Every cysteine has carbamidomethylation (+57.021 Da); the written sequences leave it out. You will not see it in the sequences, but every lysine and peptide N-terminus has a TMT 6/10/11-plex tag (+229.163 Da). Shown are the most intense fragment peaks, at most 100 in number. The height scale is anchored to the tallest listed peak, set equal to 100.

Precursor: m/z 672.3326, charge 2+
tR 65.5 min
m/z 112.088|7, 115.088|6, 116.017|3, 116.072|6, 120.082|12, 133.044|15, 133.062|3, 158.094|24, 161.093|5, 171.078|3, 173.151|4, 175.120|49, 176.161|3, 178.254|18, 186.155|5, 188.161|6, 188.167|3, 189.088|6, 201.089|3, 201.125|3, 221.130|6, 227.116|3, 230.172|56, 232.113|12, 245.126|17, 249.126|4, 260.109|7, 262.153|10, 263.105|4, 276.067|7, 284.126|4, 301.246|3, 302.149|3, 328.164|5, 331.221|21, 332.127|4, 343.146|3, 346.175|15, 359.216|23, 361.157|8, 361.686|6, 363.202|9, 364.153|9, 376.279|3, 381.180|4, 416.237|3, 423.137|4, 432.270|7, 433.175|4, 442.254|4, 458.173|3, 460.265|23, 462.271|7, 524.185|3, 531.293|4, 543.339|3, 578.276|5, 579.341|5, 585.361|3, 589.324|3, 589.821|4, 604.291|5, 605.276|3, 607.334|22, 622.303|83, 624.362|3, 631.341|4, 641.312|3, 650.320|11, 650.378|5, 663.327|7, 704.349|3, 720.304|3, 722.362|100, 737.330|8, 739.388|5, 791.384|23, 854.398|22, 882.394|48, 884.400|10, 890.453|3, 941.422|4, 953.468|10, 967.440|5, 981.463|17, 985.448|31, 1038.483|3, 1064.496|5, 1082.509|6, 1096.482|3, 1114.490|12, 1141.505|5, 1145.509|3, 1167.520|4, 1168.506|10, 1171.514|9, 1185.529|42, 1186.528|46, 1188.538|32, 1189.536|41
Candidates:
- ETFDCVTSR [0.99]
Elemental formula: C53[13C]4H91N14[15N]O20S; Monoisotopic mass: 1342.6390 Da; Precursor mass error: +8.7 ppm; Intensity explained: 66%; Backbone bonds with an ion: 8 of 8; Species: Desulfitobacterium hafniense; Neutral mass: 1342.651 Da
Assignments: b4+ (722.362), y5+ (622.303), cleaved tag (230.172), y1+ (175.120), b5+ (882.394), y8+ (985.448), y1-NH3+ (158.094), b1+ (359.216), b2+ (460.265), a5+ (854.398), b3+ (607.334), a1+ (331.221), b6+ (981.463), y2-NH3+ (245.126), imm. C(cam) (133.044), y3-NH3+ (346.175), int. CV-CO (232.113), imm. F (120.082), y2+ (262.153), a6+ (953.468), y7+ (884.400), y3+ (363.202), int. TFD (364.153), int. CVT (361.157), y6+ (737.330), int. DC (276.067), int. CV (260.109), a2+ (432.270), parent-H2O++ (663.327), y4+ (462.271), imm. R-NH3 (112.088), int. TS (189.088), b7+ (1082.509), int. TF-CO (221.130), a3+ (579.341), y5-H2O+ (604.291), int. TS-CO (161.093), y8-H2O+ (967.440), b7-H2O+ (1064.496), int. FD (263.105), int. TF (249.126), b2-H2O+ (442.254), int. FDC (423.137), b3-H2O+ (589.324), int. CVT-H2O (343.146), int. TFDC (524.185), y5-NH3+ (605.276), int. VT (201.125), y6-NH3+ (720.304), int. TS-H2O (171.078), b4-H2O+ (704.349)

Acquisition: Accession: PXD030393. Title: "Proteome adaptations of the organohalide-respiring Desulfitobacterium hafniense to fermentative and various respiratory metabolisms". The sample is from Desulfitobacterium hafniense DCB-2. Sample details: strain: DCB-2; material: cells; extract: OFF-Gel peptide fraction; fraction: 01. Enzymatic digestion was performed using trypsin. Instrument: Orbitrap Fusion Lumos; fragmentation: HCD.